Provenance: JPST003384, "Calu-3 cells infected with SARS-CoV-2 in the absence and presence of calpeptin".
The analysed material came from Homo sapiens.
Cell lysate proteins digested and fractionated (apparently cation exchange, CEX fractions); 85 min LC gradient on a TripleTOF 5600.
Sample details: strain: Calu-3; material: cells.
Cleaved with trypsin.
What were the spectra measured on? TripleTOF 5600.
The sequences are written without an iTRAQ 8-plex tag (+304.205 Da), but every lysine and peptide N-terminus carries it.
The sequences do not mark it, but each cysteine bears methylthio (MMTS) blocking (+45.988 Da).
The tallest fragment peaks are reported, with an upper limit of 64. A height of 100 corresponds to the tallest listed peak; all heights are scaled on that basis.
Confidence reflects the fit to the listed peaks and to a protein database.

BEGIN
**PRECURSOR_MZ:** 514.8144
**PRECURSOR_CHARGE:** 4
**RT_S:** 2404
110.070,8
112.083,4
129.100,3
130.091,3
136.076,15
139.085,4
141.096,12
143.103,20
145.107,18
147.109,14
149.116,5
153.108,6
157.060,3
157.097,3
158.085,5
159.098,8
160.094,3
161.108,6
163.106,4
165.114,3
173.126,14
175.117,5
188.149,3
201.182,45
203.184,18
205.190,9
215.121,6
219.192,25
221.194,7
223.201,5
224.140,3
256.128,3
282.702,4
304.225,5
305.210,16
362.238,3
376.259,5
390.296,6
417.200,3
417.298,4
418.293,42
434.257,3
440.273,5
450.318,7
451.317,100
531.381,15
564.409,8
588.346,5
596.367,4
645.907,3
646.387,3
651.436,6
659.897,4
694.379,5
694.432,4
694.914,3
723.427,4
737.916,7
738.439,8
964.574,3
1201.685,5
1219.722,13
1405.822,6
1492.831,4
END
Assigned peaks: 451.317 = y1, 564.409 = y2, 282.702 = y2²⁺, 651.436 = y3, 418.293 = b1, 531.381 = b2, 694.432 = b3, 964.574 = b5, 1219.722 = b8, 659.897 = b9²⁺, 1405.822 = b10, 1492.831 = b11, 1201.685 = b8-H2O, 737.916 = b11-H2O²⁺, 390.296 = a1, 256.128 = int(PGT), 136.076 = Imm-Y, 305.210 = intact tag
Candidates, best first:
* LLYNRPGTVSSLK (prob. 99%)
Formula: C79[13C]14H158N24[15N]2O25; Intensity explained: 43%; From protein: Protein DEK (DEK, P35659); Location: 112-124